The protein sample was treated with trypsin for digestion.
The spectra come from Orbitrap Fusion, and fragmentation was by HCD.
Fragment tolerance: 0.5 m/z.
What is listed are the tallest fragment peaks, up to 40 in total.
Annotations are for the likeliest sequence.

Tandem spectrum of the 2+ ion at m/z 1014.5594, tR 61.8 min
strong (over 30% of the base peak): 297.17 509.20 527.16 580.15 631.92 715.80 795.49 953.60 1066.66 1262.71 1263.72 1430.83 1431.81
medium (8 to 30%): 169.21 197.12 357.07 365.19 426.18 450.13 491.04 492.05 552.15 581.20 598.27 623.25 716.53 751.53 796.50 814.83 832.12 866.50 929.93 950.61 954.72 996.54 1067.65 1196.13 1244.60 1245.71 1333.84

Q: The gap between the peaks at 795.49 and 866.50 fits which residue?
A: Difference 71.01, in line with alanine (A) (residue mass 71.04).

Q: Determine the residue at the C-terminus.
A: Lysine (K)

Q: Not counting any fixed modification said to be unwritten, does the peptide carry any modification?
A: Yes, it bears cyclisation to pyroglutamate on the N-terminus.

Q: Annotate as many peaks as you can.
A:
795.49 → y7
866.50 → y8
953.60 → y9
1066.66 → y10
1262.71 → y12
631.92 → y12^2+
1333.84 → y13
1430.83 → y14
715.80 → y14^2+
751.53 → y15^2+
169.21 → b2
297.17 → b3
426.18 → b4
527.16 → b5
598.27 → b6
1245.71 → y12-17
509.20 → b5-18
580.15 → b6-18
796.50 → y7 13C
954.72 → y9 13C
1067.65 → y10 13C
1263.72 → y12 13C
1431.81 → y14 13C

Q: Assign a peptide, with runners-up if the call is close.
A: [Gln->pyro-Glu]-QGQETAPAPVLSAPVLNKPK, near certain, 99%